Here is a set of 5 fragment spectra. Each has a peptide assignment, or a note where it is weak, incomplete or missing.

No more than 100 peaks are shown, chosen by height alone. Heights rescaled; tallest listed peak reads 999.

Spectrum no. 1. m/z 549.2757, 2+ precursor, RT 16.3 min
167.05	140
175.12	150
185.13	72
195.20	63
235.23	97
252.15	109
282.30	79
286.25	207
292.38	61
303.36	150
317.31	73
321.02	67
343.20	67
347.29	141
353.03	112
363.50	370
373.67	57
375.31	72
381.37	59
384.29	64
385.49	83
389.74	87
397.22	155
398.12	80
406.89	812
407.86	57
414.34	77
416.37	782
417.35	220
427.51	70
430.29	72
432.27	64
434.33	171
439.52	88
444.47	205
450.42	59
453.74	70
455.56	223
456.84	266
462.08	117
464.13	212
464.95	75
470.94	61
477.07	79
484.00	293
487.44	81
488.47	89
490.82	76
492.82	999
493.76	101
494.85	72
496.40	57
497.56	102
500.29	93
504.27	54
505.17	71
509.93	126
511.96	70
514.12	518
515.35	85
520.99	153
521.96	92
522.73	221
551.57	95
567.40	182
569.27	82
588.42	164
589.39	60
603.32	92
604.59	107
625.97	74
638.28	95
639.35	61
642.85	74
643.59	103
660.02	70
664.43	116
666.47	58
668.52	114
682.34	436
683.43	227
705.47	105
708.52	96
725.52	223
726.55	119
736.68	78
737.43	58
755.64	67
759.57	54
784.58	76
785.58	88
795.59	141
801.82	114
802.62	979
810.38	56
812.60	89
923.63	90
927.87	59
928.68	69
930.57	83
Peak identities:
175.12: y1 +R
303.36: y2 +Q
416.37: y3 +L
588.42: y4 +D(+57.02)
725.52: y5 +H
363.50: y5++
812.60: y6 +S
406.89: y6++
492.82: y8++ +GD
286.25: b3 +LGD
682.34: b6 +SHD(+57.02)
923.63: b8 +LQ
664.43: b6-H2O
417.35: y3 13C
589.39: y4 13C
683.43: b6 13C
726.55: y5 13C
Peptide call: LGDSHD(+57.02)LQR (45%) or LGDSH(+57.02)DLQR (25%) or something unlisted (30%)
The peaks do not settle the modification site.

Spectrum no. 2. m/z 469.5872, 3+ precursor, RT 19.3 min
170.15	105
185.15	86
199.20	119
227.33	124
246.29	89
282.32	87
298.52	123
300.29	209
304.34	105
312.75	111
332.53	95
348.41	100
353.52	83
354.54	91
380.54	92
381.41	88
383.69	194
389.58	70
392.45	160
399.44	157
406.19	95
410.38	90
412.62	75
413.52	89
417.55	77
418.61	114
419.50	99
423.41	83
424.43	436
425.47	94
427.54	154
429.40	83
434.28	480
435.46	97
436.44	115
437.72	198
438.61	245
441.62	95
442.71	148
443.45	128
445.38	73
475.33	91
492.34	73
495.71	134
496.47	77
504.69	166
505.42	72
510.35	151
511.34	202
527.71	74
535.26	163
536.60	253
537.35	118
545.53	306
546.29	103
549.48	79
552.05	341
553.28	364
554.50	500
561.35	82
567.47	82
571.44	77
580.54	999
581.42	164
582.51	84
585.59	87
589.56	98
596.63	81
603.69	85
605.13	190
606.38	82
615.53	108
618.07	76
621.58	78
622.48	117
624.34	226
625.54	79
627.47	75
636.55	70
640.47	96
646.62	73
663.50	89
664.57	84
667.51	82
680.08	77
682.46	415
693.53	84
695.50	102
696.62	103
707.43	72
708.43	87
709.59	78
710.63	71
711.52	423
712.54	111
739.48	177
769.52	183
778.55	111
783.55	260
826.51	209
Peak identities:
424.43: y4
553.28: y5 +E
682.46: y6 +E
783.55: y7 +T
392.45: y7++
554.50: y10++ +VPQ
622.48: y11++ +K(+8.01)
300.29: b2 +YK(+8.01)
399.44: b3 +V
624.34: b5 +PQ
492.34: b8++ +TEE
707.43: b6-H2O
618.07: b11-H2O++
425.47: y4 13C
Peptide call: YK(+8.01)VPQTEEPTAK(+8.01) (99%)
Calculated monoisotopic mass: 1405.7424 Da; Precursor error: -1.9 ppm

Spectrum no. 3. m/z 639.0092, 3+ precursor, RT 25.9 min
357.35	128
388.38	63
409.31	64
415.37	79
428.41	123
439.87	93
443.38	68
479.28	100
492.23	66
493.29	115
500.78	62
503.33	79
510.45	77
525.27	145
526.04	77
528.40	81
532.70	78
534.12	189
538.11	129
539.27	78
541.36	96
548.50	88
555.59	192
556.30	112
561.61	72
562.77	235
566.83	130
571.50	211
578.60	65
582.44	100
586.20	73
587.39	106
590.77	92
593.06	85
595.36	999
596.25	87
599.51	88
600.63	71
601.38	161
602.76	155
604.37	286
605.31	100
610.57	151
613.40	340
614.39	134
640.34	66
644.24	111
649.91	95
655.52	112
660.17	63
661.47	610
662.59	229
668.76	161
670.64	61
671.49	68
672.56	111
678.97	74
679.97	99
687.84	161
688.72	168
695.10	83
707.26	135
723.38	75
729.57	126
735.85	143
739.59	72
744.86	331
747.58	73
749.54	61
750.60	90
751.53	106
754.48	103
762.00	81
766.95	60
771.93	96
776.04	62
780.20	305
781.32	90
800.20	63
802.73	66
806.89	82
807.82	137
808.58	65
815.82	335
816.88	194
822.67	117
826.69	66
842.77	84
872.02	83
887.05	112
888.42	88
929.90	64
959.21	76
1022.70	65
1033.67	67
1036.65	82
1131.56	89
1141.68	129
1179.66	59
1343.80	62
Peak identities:
604.37: y5
661.47: y6 +G
687.84: y13++
744.86: y14++ +L
780.20: y15++ +A
815.82: y16++ +A
872.02: y17++ +L
428.41: b4
541.36: b5 +L
1141.68: b11
571.50: b11++
586.20: y5-H2O
538.11: y10++ or y16-H2O+++
605.31: y5 13C
662.59: y6 13C
Peptide call: (+57.02)-DLAALGDKVNSLGETAQR (75%) or D(+57.02)LAALGDKVNSLGETAQR (15%)
The peaks do not settle the modification site.

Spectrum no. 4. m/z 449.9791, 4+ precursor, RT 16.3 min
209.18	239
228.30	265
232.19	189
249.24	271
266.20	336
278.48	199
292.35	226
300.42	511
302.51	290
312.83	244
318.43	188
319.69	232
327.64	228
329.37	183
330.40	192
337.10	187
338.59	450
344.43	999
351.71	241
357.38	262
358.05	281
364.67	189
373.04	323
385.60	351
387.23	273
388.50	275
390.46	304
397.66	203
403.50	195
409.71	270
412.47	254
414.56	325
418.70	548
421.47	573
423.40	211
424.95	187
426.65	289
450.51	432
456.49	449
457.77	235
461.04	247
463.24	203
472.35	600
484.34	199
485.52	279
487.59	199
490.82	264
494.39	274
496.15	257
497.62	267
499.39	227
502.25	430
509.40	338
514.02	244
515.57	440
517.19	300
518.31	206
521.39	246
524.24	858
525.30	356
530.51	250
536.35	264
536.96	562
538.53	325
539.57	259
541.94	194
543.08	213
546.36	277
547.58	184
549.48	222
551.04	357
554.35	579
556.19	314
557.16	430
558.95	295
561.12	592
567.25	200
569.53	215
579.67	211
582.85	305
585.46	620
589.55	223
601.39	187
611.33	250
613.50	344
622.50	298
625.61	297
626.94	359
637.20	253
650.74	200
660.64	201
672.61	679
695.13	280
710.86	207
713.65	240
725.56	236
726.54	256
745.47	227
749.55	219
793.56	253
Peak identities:
456.49: y4
622.50: y10++
209.18: b2 +AH
337.10: b3 +Q
554.35: b5 +C(+57.02)G
421.47: y7++ or b7++
Peptide call: AHQC(+57.02)GD(+57.02)DDKTRPLVK (20%) or AH(+57.02)QC(+57.02)GDDDKTRPLVK (20%) or (+57.02)-AHQC(+57.02)GDDDKTRPLVK (10%) or something unlisted (50%)
The peaks do not settle the modification site.

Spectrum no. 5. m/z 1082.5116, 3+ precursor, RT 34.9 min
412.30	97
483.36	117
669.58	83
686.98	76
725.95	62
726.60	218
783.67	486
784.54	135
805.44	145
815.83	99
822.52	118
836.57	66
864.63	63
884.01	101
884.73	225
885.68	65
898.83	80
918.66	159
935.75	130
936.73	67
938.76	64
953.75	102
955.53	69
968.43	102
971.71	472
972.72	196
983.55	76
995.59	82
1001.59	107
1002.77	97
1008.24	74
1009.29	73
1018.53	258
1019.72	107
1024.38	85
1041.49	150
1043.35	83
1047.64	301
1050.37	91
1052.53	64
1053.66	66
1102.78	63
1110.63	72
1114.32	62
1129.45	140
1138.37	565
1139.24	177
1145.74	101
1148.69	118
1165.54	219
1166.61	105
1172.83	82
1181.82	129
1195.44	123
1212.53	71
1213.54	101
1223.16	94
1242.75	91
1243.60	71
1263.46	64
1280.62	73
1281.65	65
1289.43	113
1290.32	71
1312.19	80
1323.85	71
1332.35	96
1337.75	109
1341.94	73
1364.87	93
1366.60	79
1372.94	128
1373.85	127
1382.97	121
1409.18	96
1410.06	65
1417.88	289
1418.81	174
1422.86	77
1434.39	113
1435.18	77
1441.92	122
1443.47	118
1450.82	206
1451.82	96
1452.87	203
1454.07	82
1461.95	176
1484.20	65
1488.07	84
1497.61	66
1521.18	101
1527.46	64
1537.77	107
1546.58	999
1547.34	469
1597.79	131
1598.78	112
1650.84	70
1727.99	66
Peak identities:
412.30: y4
483.36: y5 +A
669.58: y7 +SV
726.60: y8 +G
783.67: y9 +G
884.73: y10 +T
971.71: y11 +S
1372.94: y14 +C(+57.02)QL
686.98: y14++
898.83: y17++ +FEF
983.55: y19++ +GL
1041.49: y20++ +D
1443.47: y27++
822.52: b7
1018.53: b9 +PV
1165.54: b10 +F
1280.62: b11 +D
1337.75: b12 +G
1450.82: b13 +L
1597.79: b14 +F
1138.37: b19++
1181.82: b20++ +S
1289.43: b23++ +TGG
1417.88: b26++ +SVA
1546.58: b29++ +SAV
953.75: y11-H2O
805.44: b7-NH3
1001.59: b9-NH3
1148.69: b10-NH3
1172.83: b20-H2O++
1223.16: b21-H2O++
1323.85: b24-H2O++
1422.86: a13
784.54: y9 13C
885.68: y10 13C
972.72: y11 13C
1019.72: b9 13C
1166.61: b10 13C
1281.65: b11 13C
1373.85: y14 13C
1451.82: b13 13C
1598.78: b14 13C
Peptide call: FNVGEDC(+57.02)PVFDGLFEFC(+57.02)QLSTGGSVASAVK(+8.01) (99%)
Calculated monoisotopic mass: 3244.4937 Da; Precursor error: +5.9 ppm

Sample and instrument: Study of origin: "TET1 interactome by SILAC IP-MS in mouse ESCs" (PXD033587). Organism: Mus musculus. Sample conditions: material: embryonic stem cells; silac mix: empty vector IP (light) vs Tet1 FLAG IP (heavy). Protein digestion was performed with trypsin. The mass spectrometer used was LTQ Orbitrap Velos, with CID as the fragmentation method. Fragment masses are of low resolution, good to about 0.5 m/z.